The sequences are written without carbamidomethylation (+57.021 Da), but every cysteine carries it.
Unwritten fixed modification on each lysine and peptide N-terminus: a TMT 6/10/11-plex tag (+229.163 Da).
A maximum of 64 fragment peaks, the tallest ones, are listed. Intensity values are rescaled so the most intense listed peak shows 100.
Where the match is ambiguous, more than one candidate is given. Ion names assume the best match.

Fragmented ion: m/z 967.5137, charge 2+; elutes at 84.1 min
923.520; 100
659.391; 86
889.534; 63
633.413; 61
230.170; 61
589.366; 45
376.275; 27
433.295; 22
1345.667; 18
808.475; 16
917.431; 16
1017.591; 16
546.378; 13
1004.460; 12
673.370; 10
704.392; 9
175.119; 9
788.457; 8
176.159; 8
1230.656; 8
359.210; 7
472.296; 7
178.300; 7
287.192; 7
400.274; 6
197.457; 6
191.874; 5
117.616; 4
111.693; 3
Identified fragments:
  175.119 y1
  589.366 y5
  704.392 y6
  1017.591 y9
  287.192 b1
  400.274 b2
  673.370 b5
  917.431 b7
  1345.667 b11
  230.170 intact tag
Leading candidate: GLGTDEDSILN[+0.9840]LLTSR
Match probability: 99%
Alternatives: n/a
Modified residues: deamidation on N11 | Chemical formula: C79[13C]4H141N20[15N]O31 | Mass error: -4.1 ppm | Intensity explained: 30% | Bonds covered: 7 of 15 | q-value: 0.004 | From protein: Annexin A5 (Anxa5, P48036) | Position in protein: 28-43 | Precursor neutral mass: 1933.013 Da

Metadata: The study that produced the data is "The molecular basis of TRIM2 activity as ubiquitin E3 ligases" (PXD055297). Species in the dataset: Homo sapiens and Mus musculus. Lysis, reduction/alkylation, SP3 trypsin digestion, TMT isobaric labelling, pooling, offline high pH reversed-phase fractionation; nanoLC C18 with DDA on Orbitrap Fusion Lumos, positive mode. The sample: method: TMT isobaric labelling, high pH reversed-phase fractionation, nanoLC-MS/MS DDA; fraction: fraction 10. The digesting enzyme was trypsin. The experiment used HCD for fragmentation.